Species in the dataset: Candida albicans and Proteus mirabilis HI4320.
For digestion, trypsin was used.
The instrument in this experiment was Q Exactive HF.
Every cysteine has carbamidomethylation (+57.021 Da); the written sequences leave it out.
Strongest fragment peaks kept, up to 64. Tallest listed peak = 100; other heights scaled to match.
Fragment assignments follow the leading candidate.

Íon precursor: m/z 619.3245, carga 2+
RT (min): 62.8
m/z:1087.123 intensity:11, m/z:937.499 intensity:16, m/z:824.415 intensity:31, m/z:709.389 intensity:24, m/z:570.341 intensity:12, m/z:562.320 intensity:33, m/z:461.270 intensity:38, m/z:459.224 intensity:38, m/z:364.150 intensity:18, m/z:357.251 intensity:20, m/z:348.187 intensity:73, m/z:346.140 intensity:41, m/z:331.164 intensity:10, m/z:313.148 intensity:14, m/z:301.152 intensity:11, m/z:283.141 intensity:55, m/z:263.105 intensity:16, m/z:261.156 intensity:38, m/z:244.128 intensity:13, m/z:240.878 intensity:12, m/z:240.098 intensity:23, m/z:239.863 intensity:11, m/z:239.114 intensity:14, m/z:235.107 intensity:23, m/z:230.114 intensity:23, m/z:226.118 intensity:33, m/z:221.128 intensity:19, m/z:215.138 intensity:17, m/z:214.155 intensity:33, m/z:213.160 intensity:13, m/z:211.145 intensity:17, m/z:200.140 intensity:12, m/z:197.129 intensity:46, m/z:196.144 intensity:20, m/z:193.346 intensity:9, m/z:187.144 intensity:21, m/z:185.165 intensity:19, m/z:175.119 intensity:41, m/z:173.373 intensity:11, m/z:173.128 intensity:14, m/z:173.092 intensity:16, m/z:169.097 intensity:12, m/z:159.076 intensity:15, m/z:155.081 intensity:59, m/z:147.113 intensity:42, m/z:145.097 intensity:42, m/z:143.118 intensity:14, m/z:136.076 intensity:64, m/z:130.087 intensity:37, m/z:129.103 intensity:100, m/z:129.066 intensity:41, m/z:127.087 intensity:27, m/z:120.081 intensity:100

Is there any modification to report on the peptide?
None to report.

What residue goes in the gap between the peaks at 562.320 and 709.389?
They sit 147.069 apart, and that matches phenylalanine (F) (residue mass 147.068).

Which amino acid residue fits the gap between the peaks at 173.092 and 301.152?
Measured gap 128.060 versus residue mass 128.059: a match to glutamine (Q).

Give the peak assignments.
* 120.081 = F immonium
* 129.103 = y1-H2O
* 348.187 = y3
* 155.081 = b2-H2O
* 283.141 = b3-H2O
* 197.129 = int TL-H2O
* 145.097 = a2
* 147.113 = y1
* 346.140 = int DFT-H2O
* 261.156 = y2
* 461.270 = y4
* 130.087 = y1-NH3
* 562.320 = y5
* 824.415 = y7
* 709.389 = y6
* 230.114 = int TQ
* 235.107 = int DF-CO
* 187.144 = int TL-CO
* 364.150 = int DFT
* 215.138 = int TL
* 173.092 = b2
* 937.499 = y8
* 263.105 = int DF
* 244.128 = y2-NH3
* 301.152 = b3
* 331.164 = y3-NH3

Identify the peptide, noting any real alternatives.
ATQIDFTLSNK
Certainty: 99%